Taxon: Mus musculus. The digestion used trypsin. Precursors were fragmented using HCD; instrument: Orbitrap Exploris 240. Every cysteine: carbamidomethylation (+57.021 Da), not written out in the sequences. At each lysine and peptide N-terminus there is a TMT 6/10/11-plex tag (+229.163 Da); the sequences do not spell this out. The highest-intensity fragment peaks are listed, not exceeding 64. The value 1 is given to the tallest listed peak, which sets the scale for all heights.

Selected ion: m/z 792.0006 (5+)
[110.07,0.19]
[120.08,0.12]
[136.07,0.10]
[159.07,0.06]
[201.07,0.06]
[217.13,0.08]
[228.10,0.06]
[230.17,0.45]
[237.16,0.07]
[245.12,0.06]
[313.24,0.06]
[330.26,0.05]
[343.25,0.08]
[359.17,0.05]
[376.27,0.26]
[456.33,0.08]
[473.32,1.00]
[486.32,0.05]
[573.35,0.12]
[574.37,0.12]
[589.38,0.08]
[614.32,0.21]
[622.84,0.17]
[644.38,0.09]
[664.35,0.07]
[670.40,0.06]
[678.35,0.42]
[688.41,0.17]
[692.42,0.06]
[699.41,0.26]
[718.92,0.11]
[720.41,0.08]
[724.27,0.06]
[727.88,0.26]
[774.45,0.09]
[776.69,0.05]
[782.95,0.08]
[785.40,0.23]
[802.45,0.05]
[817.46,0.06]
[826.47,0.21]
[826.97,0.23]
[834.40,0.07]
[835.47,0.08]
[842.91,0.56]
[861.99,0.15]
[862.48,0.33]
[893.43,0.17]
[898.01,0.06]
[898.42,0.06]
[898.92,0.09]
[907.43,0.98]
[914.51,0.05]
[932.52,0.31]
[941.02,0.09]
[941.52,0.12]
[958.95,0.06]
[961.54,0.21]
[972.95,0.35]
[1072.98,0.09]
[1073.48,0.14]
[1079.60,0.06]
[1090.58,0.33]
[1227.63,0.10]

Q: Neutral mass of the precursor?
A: Applying (m/z − 1.00728) × 5 yields 3954.967 Da.

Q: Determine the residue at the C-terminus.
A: Lysine [K].

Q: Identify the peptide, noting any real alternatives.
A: ILQDYVEHQVDDEMMSAASQKFPFNTPK
Estimated confidence: 99%

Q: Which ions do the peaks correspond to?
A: 110.07 imm H, 120.08 imm F, 136.07 imm Y, 159.07 int SA, 217.13 int FP-CO, 230.17 intact tag, 237.16 y2++, 245.12 int FP, 343.25 b1, 359.17 int PFN, 376.27 y1, 456.33 b2, 473.32 y2, 486.32 int QK, 573.35 int SQK, 574.37 y3, 614.32 b8++, 644.38 int ASQK, 670.40 y4-H2O, 678.35 b9++, 688.41 y4, 699.41 b4, 718.92 y8++, 720.41 int SQKF, 727.88 b10++, 782.95 y9++, 785.40 b11++, 817.46 y5-H2O, 826.47 y10++, 826.97 y10++ isotope, 834.40 b12-NH3++, 835.47 y5, 842.91 b12++, 861.99 y11++, 862.48 b5, 898.42 b13-H2O++, 898.92 b13-NH3++, 907.43 b13++, 914.51 y6-H2O, 932.52 y6, 941.02 y13++, 941.52 y13++ isotope, 961.54 b6, 972.95 b14++, 1072.98 b16-H2O++, 1073.48 b16-NH3++, 1079.60 y7, 1090.58 b7, 1227.63 b8

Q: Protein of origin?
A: Asparagine synthetase [glutamine-hydrolyzing] (Asns, Q61024), residues 484 to 511.